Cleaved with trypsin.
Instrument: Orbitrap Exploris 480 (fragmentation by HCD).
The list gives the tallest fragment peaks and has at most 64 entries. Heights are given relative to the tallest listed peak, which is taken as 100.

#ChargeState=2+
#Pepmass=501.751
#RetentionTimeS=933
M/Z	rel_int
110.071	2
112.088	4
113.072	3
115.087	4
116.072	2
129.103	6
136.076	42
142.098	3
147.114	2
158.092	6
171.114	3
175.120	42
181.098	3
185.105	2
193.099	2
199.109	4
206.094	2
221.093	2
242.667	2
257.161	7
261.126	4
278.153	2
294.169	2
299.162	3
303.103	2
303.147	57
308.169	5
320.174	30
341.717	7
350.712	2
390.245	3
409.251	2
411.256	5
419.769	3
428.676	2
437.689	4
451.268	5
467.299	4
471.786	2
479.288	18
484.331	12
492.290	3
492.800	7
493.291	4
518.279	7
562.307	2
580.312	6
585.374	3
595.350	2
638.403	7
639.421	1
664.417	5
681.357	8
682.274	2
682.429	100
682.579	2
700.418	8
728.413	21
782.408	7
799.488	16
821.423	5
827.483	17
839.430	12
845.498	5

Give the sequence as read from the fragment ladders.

Neutral mass 1001.487 Da (precursor m/z 501.751, 2+).

y series, reading in from the C-terminus, initial value water plus a proton (19.018):
y1 175.120: +156.102 = R
y3 451.268: +276.148 = a gap (could be L/I + Y, in either order)
y4 580.312: +129.044 = E
y5 681.357: +101.045 = T
y6 782.408: +101.051 = T
y7 839.430: +57.022 = G
The gap from the last y ion to the whole peptide (MH+) is 163.06, which corresponds to Y

Reading, N- to C-terminus: YGTTE{276.148}R (unresolved stretches are given as masses).

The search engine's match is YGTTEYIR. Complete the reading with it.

The gap of 276.148 is YI, calculated 276.147.
Peptide mass: 1001.482 Da (calculated).

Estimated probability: 99%
Assignments: 112.09 imm R-NH3 | 136.08 imm Y | 158.09 y1-NH3 | 175.12 y1 | 193.10 a2 | 221.09 b2 | 451.27 y3 | 562.31 y4-H2O | 580.31 y4 | 681.36 y5 | 782.41 y6 | 821.42 y7-H2O | 839.43 y7